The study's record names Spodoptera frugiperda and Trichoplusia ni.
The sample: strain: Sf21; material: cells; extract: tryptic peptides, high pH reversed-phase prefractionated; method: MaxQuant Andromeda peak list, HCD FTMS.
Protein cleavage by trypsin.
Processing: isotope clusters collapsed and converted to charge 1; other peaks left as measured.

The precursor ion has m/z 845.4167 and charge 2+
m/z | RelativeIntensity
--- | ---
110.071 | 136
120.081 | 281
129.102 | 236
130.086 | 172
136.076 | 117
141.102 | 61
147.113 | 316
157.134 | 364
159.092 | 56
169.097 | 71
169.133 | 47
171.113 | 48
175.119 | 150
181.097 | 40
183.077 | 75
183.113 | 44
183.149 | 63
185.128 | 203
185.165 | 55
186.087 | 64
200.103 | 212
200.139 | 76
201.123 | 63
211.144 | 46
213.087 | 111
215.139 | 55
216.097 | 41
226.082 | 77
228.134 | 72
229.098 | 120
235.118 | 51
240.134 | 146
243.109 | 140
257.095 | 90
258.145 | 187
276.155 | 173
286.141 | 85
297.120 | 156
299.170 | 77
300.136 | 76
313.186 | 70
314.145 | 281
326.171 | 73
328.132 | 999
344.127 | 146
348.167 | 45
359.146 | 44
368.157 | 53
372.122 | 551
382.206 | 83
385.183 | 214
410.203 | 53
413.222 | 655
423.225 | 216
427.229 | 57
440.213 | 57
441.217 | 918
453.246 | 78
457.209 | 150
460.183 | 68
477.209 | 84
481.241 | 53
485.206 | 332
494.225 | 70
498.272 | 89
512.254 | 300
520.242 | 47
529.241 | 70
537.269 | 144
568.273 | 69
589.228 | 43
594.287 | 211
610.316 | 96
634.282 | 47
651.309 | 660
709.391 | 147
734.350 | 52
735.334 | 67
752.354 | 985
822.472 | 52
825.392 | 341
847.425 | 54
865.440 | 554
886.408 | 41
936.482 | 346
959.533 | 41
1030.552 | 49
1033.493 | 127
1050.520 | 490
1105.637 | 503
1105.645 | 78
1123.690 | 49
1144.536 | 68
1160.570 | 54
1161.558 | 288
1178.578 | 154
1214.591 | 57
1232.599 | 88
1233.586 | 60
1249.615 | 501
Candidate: C[Pyro-carbamidomethyl]IAIAQNALTGGNFEK (prob. 75%)
Observed mass: 1688.819 Da
Marked peaks: b3 = 328.132 | y7 = 752.354 | b4 = 441.217 | y6 = 651.309 | a4 = 413.222 | y8 = 865.440 | y12 = 1249.615 | y10 = 1050.520 | int. IA-CO = 157.134 | y9 = 936.482 | b8 = 825.392 | y1 = 147.113 | b5 = 512.254 | y11-NH3 = 1161.558 | int. AQN = 314.145 | imm. F = 120.081 | y1-H2O = 129.102 | y3 = 423.225 | int. AQNA = 385.183 | int. AQ = 200.103 | y5 = 594.287 | int. IA = 185.128 | y2-H2O = 258.145 | y2 = 276.155 | y1-NH3 = 130.086 | y11 = 1178.578 | y4 = 537.269 | int. QN = 243.109 | y10-NH3 = 1033.493 | a2 = 229.098 | b2 = 257.095 | y12-NH3 = 1232.599 | int. NAL = 299.170 | a3 = 300.136 | int. IAQ = 313.186 | y7-NH3 = 735.334 | int. NA = 186.087 | int. IAQN = 427.229 | int. LT = 215.139 | y11-H2O = 1160.570 | y8-H2O = 847.425 | y7-H2O = 734.350 | y4-NH3 = 520.242 | y6-NH3 = 634.282 | int. TGG = 216.097